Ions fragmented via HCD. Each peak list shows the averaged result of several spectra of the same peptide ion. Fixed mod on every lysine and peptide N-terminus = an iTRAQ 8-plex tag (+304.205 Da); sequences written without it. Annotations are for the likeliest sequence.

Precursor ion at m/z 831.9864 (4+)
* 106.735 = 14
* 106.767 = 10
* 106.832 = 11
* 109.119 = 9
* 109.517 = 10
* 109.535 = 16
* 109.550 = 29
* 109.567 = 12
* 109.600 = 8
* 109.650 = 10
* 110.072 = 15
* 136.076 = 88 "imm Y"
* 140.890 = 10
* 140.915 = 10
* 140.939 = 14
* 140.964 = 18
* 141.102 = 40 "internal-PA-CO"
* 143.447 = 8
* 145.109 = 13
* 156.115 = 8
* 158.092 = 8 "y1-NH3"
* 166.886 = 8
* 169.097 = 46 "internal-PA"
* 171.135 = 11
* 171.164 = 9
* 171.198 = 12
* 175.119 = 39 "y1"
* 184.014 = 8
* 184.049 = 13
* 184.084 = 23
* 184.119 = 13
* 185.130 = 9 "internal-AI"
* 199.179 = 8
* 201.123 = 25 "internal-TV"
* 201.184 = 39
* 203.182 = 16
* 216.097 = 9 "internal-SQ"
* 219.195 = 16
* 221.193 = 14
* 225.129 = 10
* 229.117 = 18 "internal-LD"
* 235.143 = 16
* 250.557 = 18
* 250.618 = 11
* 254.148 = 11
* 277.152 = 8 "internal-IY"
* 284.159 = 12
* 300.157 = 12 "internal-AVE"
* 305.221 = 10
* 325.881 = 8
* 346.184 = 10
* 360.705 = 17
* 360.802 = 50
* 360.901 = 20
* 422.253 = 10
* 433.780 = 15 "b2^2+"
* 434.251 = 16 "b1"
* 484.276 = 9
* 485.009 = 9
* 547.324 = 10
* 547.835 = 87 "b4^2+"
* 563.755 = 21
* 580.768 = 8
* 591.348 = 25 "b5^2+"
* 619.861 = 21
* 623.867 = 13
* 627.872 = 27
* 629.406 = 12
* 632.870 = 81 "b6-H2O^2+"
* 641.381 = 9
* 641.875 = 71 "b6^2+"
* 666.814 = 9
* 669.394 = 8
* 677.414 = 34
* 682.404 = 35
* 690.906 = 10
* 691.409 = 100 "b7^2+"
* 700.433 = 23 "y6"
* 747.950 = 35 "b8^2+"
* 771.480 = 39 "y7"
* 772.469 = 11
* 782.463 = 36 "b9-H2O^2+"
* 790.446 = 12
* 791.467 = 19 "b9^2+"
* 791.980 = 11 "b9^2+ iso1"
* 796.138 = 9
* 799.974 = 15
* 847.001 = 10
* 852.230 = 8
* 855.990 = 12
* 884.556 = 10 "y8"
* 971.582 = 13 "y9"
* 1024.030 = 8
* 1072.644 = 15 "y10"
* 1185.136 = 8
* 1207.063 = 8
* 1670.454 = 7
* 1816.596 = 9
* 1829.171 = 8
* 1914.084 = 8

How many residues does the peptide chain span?
25 residues in total.

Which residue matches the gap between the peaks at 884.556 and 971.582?
The gap comes to 87.026. The residue that fits is serine (S), residue mass 87.032.

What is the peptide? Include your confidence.
#1 EKLDSTVISQPAIYVTSLAAVELLR - 99%

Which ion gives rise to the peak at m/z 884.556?
Ion y8 is the peak at m/z 884.556: the last 8 residues (LAAVELLR), charge 1+.